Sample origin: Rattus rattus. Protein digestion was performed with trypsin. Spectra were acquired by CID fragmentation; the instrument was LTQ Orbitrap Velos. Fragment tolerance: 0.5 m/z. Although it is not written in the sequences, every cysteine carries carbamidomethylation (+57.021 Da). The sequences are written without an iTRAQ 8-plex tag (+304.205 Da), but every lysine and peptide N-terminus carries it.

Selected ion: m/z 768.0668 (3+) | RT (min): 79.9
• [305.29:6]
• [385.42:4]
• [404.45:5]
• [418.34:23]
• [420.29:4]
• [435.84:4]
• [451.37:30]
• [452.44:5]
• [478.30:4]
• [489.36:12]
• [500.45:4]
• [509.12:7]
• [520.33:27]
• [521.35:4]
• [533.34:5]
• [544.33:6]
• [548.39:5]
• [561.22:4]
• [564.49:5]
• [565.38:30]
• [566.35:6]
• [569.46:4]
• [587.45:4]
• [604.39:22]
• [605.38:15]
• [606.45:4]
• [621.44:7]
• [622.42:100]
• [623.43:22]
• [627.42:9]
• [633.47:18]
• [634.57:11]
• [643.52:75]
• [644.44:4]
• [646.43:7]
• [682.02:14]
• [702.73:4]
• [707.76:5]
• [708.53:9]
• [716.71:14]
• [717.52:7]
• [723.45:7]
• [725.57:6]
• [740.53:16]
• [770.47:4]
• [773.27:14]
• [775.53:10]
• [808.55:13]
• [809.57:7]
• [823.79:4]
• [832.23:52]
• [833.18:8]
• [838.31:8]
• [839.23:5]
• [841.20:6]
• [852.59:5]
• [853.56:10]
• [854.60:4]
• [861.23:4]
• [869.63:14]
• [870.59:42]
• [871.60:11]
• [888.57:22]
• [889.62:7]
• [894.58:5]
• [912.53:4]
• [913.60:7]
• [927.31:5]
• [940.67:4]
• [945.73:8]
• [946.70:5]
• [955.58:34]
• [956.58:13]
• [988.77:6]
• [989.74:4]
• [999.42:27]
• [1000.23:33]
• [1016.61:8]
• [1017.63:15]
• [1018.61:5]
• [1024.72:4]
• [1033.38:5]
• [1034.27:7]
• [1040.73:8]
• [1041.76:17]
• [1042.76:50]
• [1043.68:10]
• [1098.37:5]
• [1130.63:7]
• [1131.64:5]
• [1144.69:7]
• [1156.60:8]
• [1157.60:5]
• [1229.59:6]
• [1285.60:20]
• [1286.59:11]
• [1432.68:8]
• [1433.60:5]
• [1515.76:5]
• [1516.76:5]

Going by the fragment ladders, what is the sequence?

Since the precursor at m/z 768.0668 has charge 3+, its neutral mass is 2301.179 Da.

Stepping through the y ions from the C-terminus, beginning from water plus a proton (19.018):
y1 451.37: +432.35 = K(+304.21)
y2 565.38: +114.01 = N
y3 622.42: +57.04 = G
y5 870.59: +248.17 = maybe F + T, or M(+15.99) + T; order not shown
y6 1017.63: +147.04 = F
Remaining mass between the last y ion and MH+: 1284.56 = a gap, not read here

b series | from N-terminus | start H+ (1.007):
b1 418.34: +417.33 = L/I with the terminal +304.21
b2 489.36: +71.02 = A
b3 604.39: +115.03 = D
b5 808.55: +204.16 = maybe F + G, or G + M(+15.99); order not shown
b6 955.58: +147.03 = F
b7 1042.76: +87.18 = S
b8 1156.60: +113.84 = N
b9 1285.60: +129.00 = E
b10 1432.68: +147.08 = F

That gives LAD<gap 204.16>FSNEF<gap 248.17>GNK; these steps do not settle the rest. L = Leu or Ile.

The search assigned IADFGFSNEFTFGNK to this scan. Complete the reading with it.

The gap of 204.16 is FG, calculated 204.090.
The gap of 248.17 is TF, calculated 248.116.
Calculated mass 2301.189 Da; observed 2301.179 Da.

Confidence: high, 99%
Matched peaks: 622.42 y(3); 643.52 b(9)(2+); 832.23 b(12)-H2O(2+); 1042.76 b(7); 870.59 y(5); 955.58 b(6); 565.38 y(2); 451.37 y(1); 418.34 b(1); 623.43 y(3) M+1; 604.39 b(3); 1285.60 b(9); 1017.63 y(6); 716.71 b(10)(2+); 869.63 b(13)(2+); 808.55 b(5); 956.58 b(6) M+1; 489.36 b(2); 1286.59 b(9) M+1; 871.60 y(5) M+1; 853.56 y(5)-NH3; 1043.68 b(7) M+1; 1156.60 b(8); 1432.68 b(10); 809.57 b(5) M+1; 566.35 y(2) M+1; 852.59 y(5)-H2O; 1433.60 b(10) M+1; 452.44 y(1) M+1; 1515.76 b(11)-H2O; 548.39 y(2)-NH3; 1157.60 b(8) M+1; 1018.61 y(6) M+1; 854.60 y(5)-NH3 M+1; 435.84 y(5)(2+)